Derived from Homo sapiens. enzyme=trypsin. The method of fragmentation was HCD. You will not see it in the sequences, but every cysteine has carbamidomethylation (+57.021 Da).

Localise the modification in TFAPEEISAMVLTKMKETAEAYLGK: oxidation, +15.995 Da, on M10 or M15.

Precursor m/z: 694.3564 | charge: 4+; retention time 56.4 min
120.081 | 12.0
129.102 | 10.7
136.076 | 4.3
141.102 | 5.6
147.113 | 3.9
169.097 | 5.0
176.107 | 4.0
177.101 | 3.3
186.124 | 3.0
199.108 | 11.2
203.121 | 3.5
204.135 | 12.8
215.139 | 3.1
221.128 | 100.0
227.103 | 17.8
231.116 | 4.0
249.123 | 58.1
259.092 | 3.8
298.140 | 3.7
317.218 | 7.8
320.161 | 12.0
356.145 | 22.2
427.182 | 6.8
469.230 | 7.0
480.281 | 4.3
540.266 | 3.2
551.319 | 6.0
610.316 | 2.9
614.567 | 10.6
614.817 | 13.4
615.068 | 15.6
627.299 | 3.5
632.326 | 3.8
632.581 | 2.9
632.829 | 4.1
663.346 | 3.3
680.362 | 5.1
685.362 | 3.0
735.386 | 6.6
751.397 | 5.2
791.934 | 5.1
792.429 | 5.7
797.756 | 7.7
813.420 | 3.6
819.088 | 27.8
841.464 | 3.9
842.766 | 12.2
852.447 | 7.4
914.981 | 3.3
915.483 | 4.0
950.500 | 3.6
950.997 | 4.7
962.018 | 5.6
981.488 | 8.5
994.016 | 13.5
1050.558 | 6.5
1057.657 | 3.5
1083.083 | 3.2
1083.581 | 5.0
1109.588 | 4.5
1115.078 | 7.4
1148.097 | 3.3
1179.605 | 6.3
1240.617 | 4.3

The modification is located at M10, i.e. TFAPEEISAM[+15.9949]VLTKMKETAEAYLGK. y13^2 at 735.386, y14^2 at 791.934 and y11 at 1240.617 will fit M10 but will not fit M15.

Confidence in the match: 0.99
Identified fragments: y1 147.113; y2 204.135; y3 317.218; y4 480.281; y5 551.319; y6 680.362; y7 751.397; y8 852.447; y9 981.488; y10 1109.588; y11 1240.617; y13^2 735.386; y14^2 791.934; y15^2 841.464; y16^2 914.981; y17^2 950.500; y18^2 994.016; y19^2 1050.558; y20^2 1115.078; y21^2 1179.605; y22^3 819.088; y22^4 614.567; y23^3 842.766; y23^4 632.326; b2 249.123; b3 320.161; y1-H2O 129.102; y2-H2O 186.124; y18-CH4SO^2 962.018; y20-CH4SO^2 1083.083; b2-H2O 231.116; a2 221.128; internal AP-CO 141.102; internal AP 169.097; internal PE-CO 199.108; internal LT 215.139; internal PE 227.103; internal EE 259.092; internal APE 298.140; internal PEE 356.145; internal APEE 427.182; internal PEEI 469.230; internal PEEISA 627.299; imm. F 120.081; imm. Y 136.076; y22^4 isotope 614.817; y22^4 2nd isotope 615.068; y23^4 isotope 632.581; y23^4 2nd isotope 632.829; y14^2 isotope 792.429; y16^2 isotope 915.483; y17^2 isotope 950.997; y20-CH4SO^2 isotope 1083.581